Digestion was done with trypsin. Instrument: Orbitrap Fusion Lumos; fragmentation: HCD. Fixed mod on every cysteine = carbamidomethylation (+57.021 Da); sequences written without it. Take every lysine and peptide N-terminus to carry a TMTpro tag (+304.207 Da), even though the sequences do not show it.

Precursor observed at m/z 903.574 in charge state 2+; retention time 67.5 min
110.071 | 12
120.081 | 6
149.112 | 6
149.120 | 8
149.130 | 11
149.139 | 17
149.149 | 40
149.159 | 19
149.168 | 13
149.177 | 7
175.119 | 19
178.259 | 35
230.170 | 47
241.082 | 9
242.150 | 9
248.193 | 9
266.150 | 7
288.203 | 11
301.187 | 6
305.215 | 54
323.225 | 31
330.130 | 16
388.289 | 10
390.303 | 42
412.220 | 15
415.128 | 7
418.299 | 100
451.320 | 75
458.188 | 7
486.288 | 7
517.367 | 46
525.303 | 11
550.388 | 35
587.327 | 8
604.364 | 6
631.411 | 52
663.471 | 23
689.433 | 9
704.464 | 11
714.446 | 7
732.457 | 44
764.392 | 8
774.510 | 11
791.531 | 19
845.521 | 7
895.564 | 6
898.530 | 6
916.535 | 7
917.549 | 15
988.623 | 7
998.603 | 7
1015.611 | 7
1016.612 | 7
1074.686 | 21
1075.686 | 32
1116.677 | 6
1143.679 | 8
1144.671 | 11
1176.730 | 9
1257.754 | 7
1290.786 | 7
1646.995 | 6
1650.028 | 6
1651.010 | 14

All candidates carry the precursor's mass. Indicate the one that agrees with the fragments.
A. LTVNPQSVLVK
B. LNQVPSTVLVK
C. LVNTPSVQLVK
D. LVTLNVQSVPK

Selected: C, LVNTPSVQLVK. Series b and y, matched ions: 7 for A, 5 for B, 12 for C and 3 for D.

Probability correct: 99%
Assigned peaks: 242.150 int. QL, 305.215 intact tag, 390.303 a1, 412.220 int. VNTP, 418.299 b1, 451.320 y1, 517.367 b2, 525.303 int. PSVQL, 550.388 y2, 631.411 b3, 663.471 y3, 704.464 a4, 714.446 b4-H2O, 732.457 b4, 774.510 y4-NH3, 791.531 y4, 898.530 b6-H2O, 916.535 b6, 1015.611 b7, 1016.612 b7 isotope, 1074.686 y7, 1143.679 b8